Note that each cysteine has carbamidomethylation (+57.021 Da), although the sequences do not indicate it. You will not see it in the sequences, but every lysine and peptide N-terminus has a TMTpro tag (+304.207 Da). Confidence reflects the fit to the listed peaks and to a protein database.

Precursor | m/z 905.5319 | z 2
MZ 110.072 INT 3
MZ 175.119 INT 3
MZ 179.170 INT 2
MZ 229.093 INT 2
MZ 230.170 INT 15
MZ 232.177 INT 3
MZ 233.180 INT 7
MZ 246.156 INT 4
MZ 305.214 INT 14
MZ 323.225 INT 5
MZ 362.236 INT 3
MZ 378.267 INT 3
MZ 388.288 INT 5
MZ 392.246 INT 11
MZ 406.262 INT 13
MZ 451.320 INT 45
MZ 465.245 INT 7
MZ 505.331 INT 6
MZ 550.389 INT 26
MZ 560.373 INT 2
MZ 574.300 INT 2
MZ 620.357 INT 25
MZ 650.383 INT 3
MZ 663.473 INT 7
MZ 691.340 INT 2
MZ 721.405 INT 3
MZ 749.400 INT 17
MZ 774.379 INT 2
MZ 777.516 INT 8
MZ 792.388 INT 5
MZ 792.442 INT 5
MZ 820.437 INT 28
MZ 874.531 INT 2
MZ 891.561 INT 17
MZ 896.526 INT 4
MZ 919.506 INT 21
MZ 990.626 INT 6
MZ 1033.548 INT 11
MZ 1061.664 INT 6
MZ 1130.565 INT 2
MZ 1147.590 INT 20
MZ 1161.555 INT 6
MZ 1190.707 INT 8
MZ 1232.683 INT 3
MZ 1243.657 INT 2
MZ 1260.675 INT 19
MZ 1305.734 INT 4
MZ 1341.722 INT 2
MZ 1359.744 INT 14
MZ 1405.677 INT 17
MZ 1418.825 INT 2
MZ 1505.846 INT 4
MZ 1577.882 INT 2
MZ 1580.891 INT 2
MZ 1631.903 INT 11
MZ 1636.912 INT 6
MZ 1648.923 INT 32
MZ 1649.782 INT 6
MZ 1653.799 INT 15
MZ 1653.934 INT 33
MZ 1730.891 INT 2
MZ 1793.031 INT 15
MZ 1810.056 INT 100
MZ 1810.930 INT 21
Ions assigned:
451.32 y1
550.39 y2
663.47 y3
777.52 y4
891.56 y5
990.63 y6
1061.66 y7
1190.71 y8
1305.73 y9
1418.83 y10
392.25 b1
505.33 b2
620.36 b3
749.40 b4
820.44 b5
919.51 b6
1033.55 b7
1147.59 b8
1260.68 b9
1359.74 b10
874.53 y5-NH3
1130.57 b8-NH3
1243.66 b9-NH3
1341.72 b10-H2O
721.41 a4
792.44 a5
1232.68 a9
896.53 p-H2O++
1810.06 p
229.09 int(NN)
305.21 tag ion
Ranked matches: {"SLDEAVNNIVK": "99%"}
Monoisotopic mass: 1809.0493 Da
Matched intensity: 63%
Cleavages seen: 10 of 10
From protein: Coatomer subunit gamma (COPG2, A0A9F5N669)
Residues: 796-806
Taxon: Python bivittatus

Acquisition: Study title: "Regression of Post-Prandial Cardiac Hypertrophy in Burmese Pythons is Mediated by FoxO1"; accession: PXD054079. The sample was prepared from Python bivittatus. The digesting enzyme was trypsin. The instrument in this experiment was Q Exactive HF-X. The peak lists were processed by MaxQuant, which moves fragments of known charge to their 1+ m/z.